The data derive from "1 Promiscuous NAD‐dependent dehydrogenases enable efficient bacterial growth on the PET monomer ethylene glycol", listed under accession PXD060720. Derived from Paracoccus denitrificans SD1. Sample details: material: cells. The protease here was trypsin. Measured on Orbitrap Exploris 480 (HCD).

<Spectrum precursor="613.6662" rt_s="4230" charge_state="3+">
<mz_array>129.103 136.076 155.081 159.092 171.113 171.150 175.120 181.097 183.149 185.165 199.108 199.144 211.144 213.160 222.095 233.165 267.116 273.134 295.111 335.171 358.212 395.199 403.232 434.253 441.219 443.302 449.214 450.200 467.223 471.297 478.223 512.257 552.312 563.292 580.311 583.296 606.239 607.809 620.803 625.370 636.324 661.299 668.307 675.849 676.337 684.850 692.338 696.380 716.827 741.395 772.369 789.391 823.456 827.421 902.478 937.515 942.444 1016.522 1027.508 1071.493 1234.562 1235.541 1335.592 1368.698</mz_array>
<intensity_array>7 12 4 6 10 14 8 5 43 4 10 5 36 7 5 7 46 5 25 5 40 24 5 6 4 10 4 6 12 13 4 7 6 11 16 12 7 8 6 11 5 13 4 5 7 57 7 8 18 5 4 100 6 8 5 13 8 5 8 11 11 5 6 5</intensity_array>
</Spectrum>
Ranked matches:
1. PIFIPGPTNIPEEMRK (confidence 99%)
Elemental formula: C84H135N21O23S
Share of listed intensity explained: 61%
Protein: L-aspartate--glyoxylate aminotransferase (bhcA, A1B8Z3)
Neutral mass: 1837.977 Da
Termini: one end was not made by the enzyme
Residues the ladder does not order: P1-I2, P7-T8, M14-K16
Peak annotations: 789.391 y6, 684.850 y12²⁺, 183.149 a2, 358.212 b3, 211.144 b2, 395.199 y6²⁺, 580.311 internal PGPTNI, 471.297 b4, 937.515 b9, 467.223 internal PGPTN, 625.370 b6, 563.292 y4, 199.108 internal PT, 171.113 internal PT-CO, 443.302 a4, 607.809 y10²⁺, 129.103 y1-H2O, 676.337 y12-NH3²⁺, 692.338 y5, 434.253 y3, 1016.522 y8, 902.478 y7, 741.395 y13²⁺, 181.097 internal PT-H2O, 1368.698 y12, 636.324 y11²⁺, 675.849 y12-H2O²⁺, 772.369 y6-NH3, 155.081 internal PG